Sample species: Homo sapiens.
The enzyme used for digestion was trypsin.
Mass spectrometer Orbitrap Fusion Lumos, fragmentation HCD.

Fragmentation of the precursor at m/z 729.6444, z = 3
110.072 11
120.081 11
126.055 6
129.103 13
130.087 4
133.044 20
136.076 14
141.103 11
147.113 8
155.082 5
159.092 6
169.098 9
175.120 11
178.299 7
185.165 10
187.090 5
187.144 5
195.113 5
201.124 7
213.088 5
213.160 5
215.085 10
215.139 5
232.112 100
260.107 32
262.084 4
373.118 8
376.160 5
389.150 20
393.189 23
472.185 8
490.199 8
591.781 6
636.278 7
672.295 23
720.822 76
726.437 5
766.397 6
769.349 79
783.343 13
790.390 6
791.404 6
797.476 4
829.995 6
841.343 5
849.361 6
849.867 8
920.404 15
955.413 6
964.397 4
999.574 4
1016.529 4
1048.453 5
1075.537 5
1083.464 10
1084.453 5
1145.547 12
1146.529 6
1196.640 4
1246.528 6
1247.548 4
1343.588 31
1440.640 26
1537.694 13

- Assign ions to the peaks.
  110.072 = immonium H, 120.081 = immonium F, 133.044 = a1, 136.076 = immonium Y, 159.092 = immonium W, 175.120 = y1, 195.113 = int(PP), 232.112 = a2, 260.107 = b2, 262.084 = int(TC[Carbamidomethyl]), 376.160 = y2-NH3, 389.150 = b3, 393.189 = y2, 472.185 = b4-H2O, 490.199 = b4, 636.278 = y4, 672.295 = y9^2, 720.822 = y10^2, 769.349 = y11^2, 783.343 = y5, 849.361 = y12^2, 849.867 = y12^2 M+1, 920.404 = y6, 955.413 = y14-H2O^2, 1083.464 = y7, 1246.528 = y8, 1343.588 = y9, 1440.640 = y10, 1537.694 = y11

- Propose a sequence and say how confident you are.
  - C[Carbamidomethyl]VETC[Carbamidomethyl]PPPYYHFQDW[Dioxidation]R (confidence 90%)

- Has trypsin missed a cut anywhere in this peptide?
  No missed cleavages.